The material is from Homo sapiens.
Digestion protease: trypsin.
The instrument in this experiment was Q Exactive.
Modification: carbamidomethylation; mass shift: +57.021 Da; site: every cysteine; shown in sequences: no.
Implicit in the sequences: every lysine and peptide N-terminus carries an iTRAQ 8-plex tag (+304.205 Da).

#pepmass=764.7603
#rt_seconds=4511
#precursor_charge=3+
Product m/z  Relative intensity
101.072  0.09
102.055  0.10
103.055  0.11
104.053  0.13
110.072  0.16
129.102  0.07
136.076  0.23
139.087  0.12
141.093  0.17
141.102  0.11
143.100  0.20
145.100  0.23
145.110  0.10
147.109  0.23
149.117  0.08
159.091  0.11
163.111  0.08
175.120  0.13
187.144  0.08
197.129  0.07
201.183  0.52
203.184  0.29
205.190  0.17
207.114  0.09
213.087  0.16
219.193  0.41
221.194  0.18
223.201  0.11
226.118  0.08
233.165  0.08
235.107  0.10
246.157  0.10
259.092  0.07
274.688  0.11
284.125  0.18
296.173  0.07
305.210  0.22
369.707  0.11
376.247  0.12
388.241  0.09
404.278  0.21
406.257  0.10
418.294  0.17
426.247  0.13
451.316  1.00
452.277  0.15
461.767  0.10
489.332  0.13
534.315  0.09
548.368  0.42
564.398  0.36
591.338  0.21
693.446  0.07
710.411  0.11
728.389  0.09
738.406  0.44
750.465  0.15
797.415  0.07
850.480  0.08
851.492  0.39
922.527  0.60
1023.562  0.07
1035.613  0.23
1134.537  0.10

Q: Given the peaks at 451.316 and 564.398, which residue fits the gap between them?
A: Observed difference: 113.082. Matching residue: leucine or isoleucine (L/I). Residue mass: 113.084.

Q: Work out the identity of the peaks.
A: 451.316 (y1), 922.527 (b6), 738.406 (b4), 851.492 (b5), 564.398 (y2), 1035.613 (b7), 305.210 (whole tag), 591.338 (b3), 750.465 (y4), 710.411 (a4), 102.055 (E immonium), 406.257 (b1), 101.072 (Q immonium), 534.315 (b2), 693.446 (y3), 1023.562 (y7)

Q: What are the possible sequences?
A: TQGFLALFSGDTGEIK
ID confidence: 99%

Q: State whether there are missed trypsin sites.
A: No site was missed.

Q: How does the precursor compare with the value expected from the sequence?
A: The mass error is -1.4 ppm, as the calculated m/z is 764.7614.

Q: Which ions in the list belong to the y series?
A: y1, y2, y3, y4 and y7.

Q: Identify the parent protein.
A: RuvB-like 2 (RUVBL2, Q9Y230), residues 254 to 269.